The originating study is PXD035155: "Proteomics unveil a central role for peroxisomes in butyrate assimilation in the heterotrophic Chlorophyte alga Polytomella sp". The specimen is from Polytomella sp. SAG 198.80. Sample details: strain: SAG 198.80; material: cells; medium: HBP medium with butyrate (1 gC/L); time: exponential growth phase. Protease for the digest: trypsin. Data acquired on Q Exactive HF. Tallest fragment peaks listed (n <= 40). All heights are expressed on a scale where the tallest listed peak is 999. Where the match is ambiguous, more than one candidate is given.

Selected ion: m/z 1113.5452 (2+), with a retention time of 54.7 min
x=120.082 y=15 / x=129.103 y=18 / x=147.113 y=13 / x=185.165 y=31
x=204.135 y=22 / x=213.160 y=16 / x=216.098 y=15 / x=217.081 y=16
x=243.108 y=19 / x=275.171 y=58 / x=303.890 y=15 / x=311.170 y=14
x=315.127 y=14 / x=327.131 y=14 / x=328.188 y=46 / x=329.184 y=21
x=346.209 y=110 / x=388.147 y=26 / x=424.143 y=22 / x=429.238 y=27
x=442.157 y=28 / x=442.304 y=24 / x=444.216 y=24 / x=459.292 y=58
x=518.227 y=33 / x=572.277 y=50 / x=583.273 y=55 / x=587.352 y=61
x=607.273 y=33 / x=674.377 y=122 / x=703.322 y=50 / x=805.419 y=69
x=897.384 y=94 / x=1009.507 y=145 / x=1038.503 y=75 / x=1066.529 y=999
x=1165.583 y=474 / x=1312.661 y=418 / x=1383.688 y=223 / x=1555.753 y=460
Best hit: LVDTNGAGDAFVGGFMSQLAAGK (confidence 0.99)
Calculated mass: 2225.0787 Da; Explained intensity: 90%; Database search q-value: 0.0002
Peak identities: 120.08 -> imm(F); 129.10 -> y1-H2O; 147.11 -> y1; 185.17 -> a2; 204.14 -> y2; 213.16 -> b2; 216.10 -> internal TN; 217.08 -> internal DT; 243.11 -> internal NGA; 275.17 -> y3; 315.13 -> internal AGDA; 328.19 -> b3; 329.18 -> y4-NH3; 346.21 -> y4; 388.15 -> internal DTNG; 429.24 -> b4; 459.29 -> y5; 583.27 -> b6-NH3; 587.35 -> y6; 674.38 -> y7; 805.42 -> y8; 897.38 -> b10-NH3; 1009.51 -> y10; 1066.53 -> y11; 1165.58 -> y12; 1312.66 -> y13; 1383.69 -> y14; 1555.75 -> y16